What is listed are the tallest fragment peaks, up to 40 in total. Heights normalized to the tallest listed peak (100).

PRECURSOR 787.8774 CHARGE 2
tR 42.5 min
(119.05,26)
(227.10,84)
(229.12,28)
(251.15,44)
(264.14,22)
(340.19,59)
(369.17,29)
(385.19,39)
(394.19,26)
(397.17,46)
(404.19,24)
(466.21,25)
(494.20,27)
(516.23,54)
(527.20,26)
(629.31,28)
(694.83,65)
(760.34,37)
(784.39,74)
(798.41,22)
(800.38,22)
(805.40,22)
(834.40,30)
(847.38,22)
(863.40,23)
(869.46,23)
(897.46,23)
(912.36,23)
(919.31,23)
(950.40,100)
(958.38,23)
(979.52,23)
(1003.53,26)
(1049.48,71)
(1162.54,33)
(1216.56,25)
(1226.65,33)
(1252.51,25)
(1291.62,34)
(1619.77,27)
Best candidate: VSPELVCSMLHLCSG (confidence 0.99)
Monoisotopic mass: 1573.7303 Da; Mass error: +6.3 ppm; Cleavages seen: 9 of 14; Organism: Homo sapiens; Measured neutral mass: 1573.740 Da
Fragment assignments:
(119.05,26) (?)
(227.10,84) (?)
(229.12,28) (?)
(251.15,44) (?)
(264.14,22) (?)
(340.19,59) (int. PEL)
(369.17,29) (?)
(385.19,39) (?)
(394.19,26) (?)
(397.17,46) (?)
(404.19,24) (?)
(466.21,25) (?)
(494.20,27) (?)
(516.23,54) (y5)
(527.20,26) (?)
(629.31,28) (y6)
(694.83,65) (y13++)
(760.34,37) (y7)
(784.39,74) (?)
(798.41,22) (?)
(800.38,22) (?)
(805.40,22) (?)
(834.40,30) (?)
(847.38,22) (y8)
(863.40,23) (?)
(869.46,23) (?)
(897.46,23) (?)
(912.36,23) (?)
(919.31,23) (?)
(950.40,100) (y9)
(958.38,23) (?)
(979.52,23) (?)
(1003.53,26) (?)
(1049.48,71) (y10)
(1162.54,33) (y11)
(1216.56,25) (?)
(1226.65,33) (?)
(1252.51,25) (?)
(1291.62,34) (y12)
(1619.77,27) (?)

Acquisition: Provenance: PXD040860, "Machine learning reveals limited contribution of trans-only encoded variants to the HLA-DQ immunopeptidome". The biological material was derived from Homo sapiens. The sample: run type: fraction series; strain: IHW09093; material: HLA-homozygous B lymphoblastoid cells; medium: RPMI with 15% fetal bovine serum and sodium pyruvate; extract: HLA-DQ-bound peptides (SPVL3 antibody affinity eluate); fraction: RP-HPLC fraction 27. The peptides were analyzed without enzymatic digestion. The instrument in this experiment was TripleTOF 5600.